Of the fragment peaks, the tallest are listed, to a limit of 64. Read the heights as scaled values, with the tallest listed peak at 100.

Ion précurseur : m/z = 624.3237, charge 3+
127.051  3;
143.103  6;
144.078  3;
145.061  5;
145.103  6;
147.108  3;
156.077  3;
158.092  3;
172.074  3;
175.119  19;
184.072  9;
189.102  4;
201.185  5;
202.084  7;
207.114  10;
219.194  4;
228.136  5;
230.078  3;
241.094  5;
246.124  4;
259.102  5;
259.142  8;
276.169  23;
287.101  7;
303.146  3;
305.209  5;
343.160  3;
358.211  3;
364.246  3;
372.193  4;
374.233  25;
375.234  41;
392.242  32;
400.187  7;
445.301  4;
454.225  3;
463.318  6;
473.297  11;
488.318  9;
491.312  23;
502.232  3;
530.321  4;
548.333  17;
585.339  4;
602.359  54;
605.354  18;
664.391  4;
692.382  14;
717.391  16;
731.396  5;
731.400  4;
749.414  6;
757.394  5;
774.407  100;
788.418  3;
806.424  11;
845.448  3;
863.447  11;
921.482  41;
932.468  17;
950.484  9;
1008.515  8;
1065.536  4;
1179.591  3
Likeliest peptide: [+304.2054]-SVGGSGGGSFGDNLVTR
Assignment confidence: 99%
Chemical formula: C71[13C]7H127N24[15N]O28
Theoretical neutral mass: 1869.9488 Da
Mass error: +0.3 ppm
Species: Homo sapiens
Precursor neutral mass: 1869.949 Da
Fragment annotation:
internal-GS-H2O 127.051
internal-GS 145.061
y1-NH3 158.092
y1 175.119
internal-NL 228.136
internal-DN 230.078
internal-GGSG 259.102
y2-NH3 259.142
y2 276.169
tag ion 305.209
internal-DNL 343.160
y3-NH3 358.211
a1 364.246
y3 375.234
b1 392.242
a2 463.318
b2-H2O 473.297
y4 488.318
b2 491.312
b3-H2O 530.321
b3 548.333
y5-NH3 585.339
y5 602.359
b4 605.354
a5 664.391
b5 692.382
y6 717.391
b6-H2O 731.400
b6 749.414
y7-NH3 757.394
y7 774.407
b7-H2O 788.418
b7 806.424
b8-H2O 845.448
b8 863.447
y8 921.482
b9-H2O 932.468
b9 950.484
y9 1008.515
y10 1065.536
y12 1179.591

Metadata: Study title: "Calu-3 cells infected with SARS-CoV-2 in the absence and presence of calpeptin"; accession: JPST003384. In terms of species, the sample is from Homo sapiens. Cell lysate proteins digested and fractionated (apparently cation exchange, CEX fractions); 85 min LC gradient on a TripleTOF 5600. The proteins underwent trypsin digestion. Instrument | TripleTOF 5600.